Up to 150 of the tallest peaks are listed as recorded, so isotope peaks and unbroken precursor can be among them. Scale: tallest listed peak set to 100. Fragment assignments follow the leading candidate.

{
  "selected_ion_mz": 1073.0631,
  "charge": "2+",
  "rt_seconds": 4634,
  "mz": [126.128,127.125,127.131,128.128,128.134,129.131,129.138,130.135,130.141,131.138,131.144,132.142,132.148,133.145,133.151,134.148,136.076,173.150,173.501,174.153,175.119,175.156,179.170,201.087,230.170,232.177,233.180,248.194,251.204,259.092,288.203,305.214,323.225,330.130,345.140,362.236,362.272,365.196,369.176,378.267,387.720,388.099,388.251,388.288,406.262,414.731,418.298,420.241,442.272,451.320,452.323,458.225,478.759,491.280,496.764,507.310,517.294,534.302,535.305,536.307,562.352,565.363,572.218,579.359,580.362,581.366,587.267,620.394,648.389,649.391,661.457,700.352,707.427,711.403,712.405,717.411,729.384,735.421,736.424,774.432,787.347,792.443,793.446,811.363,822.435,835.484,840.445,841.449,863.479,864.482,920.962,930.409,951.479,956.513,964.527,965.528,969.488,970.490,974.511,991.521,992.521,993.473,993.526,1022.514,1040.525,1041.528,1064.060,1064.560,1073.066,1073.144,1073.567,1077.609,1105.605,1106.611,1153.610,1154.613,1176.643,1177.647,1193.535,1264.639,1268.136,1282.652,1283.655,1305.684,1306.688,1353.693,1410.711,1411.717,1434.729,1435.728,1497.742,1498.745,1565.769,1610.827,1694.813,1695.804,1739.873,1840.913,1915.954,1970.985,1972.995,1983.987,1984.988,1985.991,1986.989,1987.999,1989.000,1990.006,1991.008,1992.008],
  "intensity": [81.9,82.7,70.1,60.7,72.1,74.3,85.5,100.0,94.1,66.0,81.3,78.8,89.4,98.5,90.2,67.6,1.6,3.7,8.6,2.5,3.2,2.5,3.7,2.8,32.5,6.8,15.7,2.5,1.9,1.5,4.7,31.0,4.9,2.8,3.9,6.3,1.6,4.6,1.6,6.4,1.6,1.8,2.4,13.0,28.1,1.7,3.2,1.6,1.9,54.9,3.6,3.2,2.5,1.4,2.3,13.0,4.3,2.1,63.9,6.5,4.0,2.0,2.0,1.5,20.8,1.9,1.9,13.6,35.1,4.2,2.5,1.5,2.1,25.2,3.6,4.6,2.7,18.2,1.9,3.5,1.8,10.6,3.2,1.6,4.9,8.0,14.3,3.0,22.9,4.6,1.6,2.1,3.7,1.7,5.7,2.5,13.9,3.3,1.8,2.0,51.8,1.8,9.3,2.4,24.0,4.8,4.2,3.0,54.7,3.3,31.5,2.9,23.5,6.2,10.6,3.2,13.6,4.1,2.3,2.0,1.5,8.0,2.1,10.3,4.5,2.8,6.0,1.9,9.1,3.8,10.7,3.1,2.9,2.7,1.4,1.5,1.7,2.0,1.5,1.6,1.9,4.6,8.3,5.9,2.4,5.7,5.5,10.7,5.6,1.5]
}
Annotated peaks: reporter ion (126.128), reporter ion (127.125), reporter ion (127.131), reporter ion (128.128), reporter ion (128.134), reporter ion (129.131), reporter ion (129.138), reporter ion (130.135), reporter ion (130.141), reporter ion (131.138), reporter ion (131.144), reporter ion (132.142), reporter ion (132.148), reporter ion (133.145), reporter ion (133.151), reporter ion (134.148), int(AE) (201.087), int(EE) (259.092), cleaved tag (305.214), int(AEE) (330.130), int(SGAE) (345.140), a1 (378.267), b1 (406.262), y1 (451.320), y1 isotope (452.323), a2 (507.310), b2-H2O (517.294), b2 (535.305), b2 isotope (536.307), y2-H2O (562.352), y2 (580.362), y2 isotope (581.366), a3 (620.394), b3 (648.389), b3 isotope (649.391), a4 (707.427), y3 (711.403), y3 isotope (712.405), b4-H2O (717.411), b4 (735.421), b4 isotope (736.424), b5-H2O (774.432), b5 (792.443), b5 isotope (793.446), y4-H2O (822.435), a6 (835.484), y4 (840.445), y4 isotope (841.449), b6 (863.479), b6 isotope (864.482), y5-H2O (951.479), a7 (964.527), a7 isotope (965.528), y5 (969.488), y5 isotope (970.490), b7-H2O (974.511), b7 (992.521), b7 isotope (993.526), y6-H2O (1022.514), y6 (1040.525), y6 isotope (1041.528), precursor-H2O++ (1064.060), precursor-H2O++ isotope (1064.560), precursor++ (1073.066), precursor++ isotope (1073.567), a8 (1077.609), b8 (1105.605), b8 isotope (1106.611), y7 (1153.610), y7 isotope (1154.613), b9 (1176.643), b9 isotope (1177.647), y8-H2O (1264.639), y8 (1282.652), y8 isotope (1283.655), b10 (1305.684), b10 isotope (1306.688), y9 (1353.693), y10 (1410.711), y10 isotope (1411.717), b11 (1434.729), b11 isotope (1435.728), y11 (1497.742), y11 isotope (1498.745), b12 (1565.769), y12 (1610.827), b13 (1694.813), b13 isotope (1695.804), y13 (1739.873)
Matches:
  [+304.2071]-TEISGAEIAEEMEK[+304.2071] 0.99
Modifications: a TMTpro tag on the N-terminus and a TMTpro tag on K14
Formula: C79[13C]14H155N17[15N]4O33S
Theoretical neutral mass: 2144.1168 Da
Intensity explained: 90%
Bond coverage: 13 of 13
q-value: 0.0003
Taxon: Rattus norvegicus
Neutral mass: 2144.112 Da

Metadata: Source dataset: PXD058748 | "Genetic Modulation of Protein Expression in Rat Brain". The sample was prepared from Rattus norvegicus. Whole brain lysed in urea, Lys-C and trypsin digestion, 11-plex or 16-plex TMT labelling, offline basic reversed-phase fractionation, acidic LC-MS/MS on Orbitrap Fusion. Sample conditions: material: whole brain. Proteolysis: trypsin. Measured on Orbitrap Fusion (HCD).